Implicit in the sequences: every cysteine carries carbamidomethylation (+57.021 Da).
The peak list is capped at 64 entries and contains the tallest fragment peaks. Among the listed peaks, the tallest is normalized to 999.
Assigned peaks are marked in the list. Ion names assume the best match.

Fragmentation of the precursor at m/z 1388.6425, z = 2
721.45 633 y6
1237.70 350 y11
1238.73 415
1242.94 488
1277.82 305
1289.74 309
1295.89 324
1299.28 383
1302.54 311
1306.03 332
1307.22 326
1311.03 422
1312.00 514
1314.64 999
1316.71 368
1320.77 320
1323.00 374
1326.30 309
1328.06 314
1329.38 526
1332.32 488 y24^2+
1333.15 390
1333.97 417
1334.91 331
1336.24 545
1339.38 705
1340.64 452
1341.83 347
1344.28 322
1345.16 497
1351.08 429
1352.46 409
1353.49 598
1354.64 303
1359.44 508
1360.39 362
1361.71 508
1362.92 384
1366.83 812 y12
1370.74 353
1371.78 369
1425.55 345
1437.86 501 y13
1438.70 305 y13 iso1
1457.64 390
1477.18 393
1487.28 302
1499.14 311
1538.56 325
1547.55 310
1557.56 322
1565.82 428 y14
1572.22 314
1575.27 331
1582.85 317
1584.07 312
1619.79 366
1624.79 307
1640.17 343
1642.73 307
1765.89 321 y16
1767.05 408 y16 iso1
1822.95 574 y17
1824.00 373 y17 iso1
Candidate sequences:
* ISFNSYELGSLQAEDDASQPFCAVK (confidence 90%)
Elemental formula: C121H182N30O43S | Monoisotopic mass: 2775.2698 Da | Precursor error: +0.2 ppm | Intensity explained: 20% | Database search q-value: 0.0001 | Protein: Protein kinase C delta type (Prkcd, P09215) | Residues the ladder does not order: S2-L8, S10-L11, D15-Q19, P20-K25

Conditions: The specimen is from Rattus norvegicus. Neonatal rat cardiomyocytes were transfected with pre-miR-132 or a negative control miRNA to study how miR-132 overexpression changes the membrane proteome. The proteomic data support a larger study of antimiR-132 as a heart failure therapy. Experimental condition: material: neonatal rat cardiomyocytes, membrane protein fraction. The digest was prepared with trypsin. Run on Orbitrap Fusion Lumos. The fragment scans are low resolution (about ±0.5 m/z).